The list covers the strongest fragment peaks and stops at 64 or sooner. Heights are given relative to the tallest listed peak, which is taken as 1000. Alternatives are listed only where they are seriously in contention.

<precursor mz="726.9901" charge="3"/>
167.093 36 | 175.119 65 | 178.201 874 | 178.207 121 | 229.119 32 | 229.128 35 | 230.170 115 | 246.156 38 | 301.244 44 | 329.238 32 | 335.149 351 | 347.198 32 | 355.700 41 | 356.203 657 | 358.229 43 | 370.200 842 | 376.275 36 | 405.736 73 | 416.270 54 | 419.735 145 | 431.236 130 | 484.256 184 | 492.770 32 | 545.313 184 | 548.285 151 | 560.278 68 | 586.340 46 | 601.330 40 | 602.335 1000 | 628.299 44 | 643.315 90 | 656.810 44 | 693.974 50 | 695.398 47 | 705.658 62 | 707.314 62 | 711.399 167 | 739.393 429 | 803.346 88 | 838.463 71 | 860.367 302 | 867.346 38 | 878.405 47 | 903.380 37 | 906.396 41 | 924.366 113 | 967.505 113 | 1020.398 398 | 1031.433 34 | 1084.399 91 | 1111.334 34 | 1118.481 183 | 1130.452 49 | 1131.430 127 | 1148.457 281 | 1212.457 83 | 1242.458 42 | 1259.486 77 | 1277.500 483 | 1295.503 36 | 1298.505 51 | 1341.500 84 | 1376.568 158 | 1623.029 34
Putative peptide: [+229.1629]-VSEGHVEQC[+57.0215]GC[+57.0215]M[+15.9949]EGQAR
Certainty: 99%
Competing matches: none found
Error: +1.4 ppm
Explained intensity: 73%
Bonds covered: 16 of 16
Protein match: Hepatocyte growth factor activator serine protease (Hgfac, Q9R098)
Taxon: Mus musculus
Precursor neutral mass: 2177.948 Da
Fragment assignments:
167.093 36 (unassigned) | 175.119 65 (y1) | 178.201 874 (unassigned) | 178.207 121 (unassigned) | 229.119 32 (internal-VE) | 229.128 35 (y2-NH3) | 230.170 115 (tag ion) | 246.156 38 (y2) | 301.244 44 (a1) | 329.238 32 (b1) | 335.149 351 (unassigned) | 347.198 32 (unassigned) | 355.700 41 (unassigned) | 356.203 657 (y3-H2O) | 358.229 43 (unassigned) | 370.200 842 (b5++) | 376.275 36 (unassigned) | 405.736 73 (unassigned) | 416.270 54 (b2) | 419.735 145 (b6++) | 431.236 130 (y4) | 484.256 184 (b7++) | 492.770 32 (unassigned) | 545.313 184 (b3) | 548.285 151 (b8++) | 560.278 68 (y5) | 586.340 46 (unassigned) | 601.330 40 (unassigned) | 602.335 1000 (b4) | 628.299 44 (b9++) | 643.315 90 (y6-CH4SO) | 656.810 44 (b10++) | 693.974 50 (unassigned) | 695.398 47 (unassigned) | 705.658 62 (precursor-CH4SO+++) | 707.314 62 (y6) | 711.399 167 (a5) | 739.393 429 (b5) | 803.346 88 (y7-CH4SO) | 838.463 71 (b6) | 860.367 302 (y8-CH4SO) | 867.346 38 (y7) | 878.405 47 (unassigned) | 903.380 37 (b14++) | 906.396 41 (unassigned) | 924.366 113 (y8) | 967.505 113 (b7) | 1020.398 398 (y9-CH4SO) | 1031.433 34 (unassigned) | 1084.399 91 (y9) | 1111.334 34 (unassigned) | 1118.481 183 (unassigned) | 1130.452 49 (unassigned) | 1131.430 127 (unassigned) | 1148.457 281 (y10-CH4SO) | 1212.457 83 (y10) | 1242.458 42 (unassigned) | 1259.486 77 (unassigned) | 1277.500 483 (y11-CH4SO) | 1295.503 36 (unassigned) | 1298.505 51 (unassigned) | 1341.500 84 (y11) | 1376.568 158 (y12-CH4SO) | 1623.029 34 (unassigned)

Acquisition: The analysed material came from Mus musculus. The sample: run type: fraction series; material: liver; genotype: Hlcs floxed; time: 24 h fasted; tmt mix: eGFP-injected control and iCre-injected Hlcs liver knockout; fraction: 13. The enzyme used for digestion was trypsin. The instrument was Orbitrap Fusion Lumos, and the fragmentation method was HCD.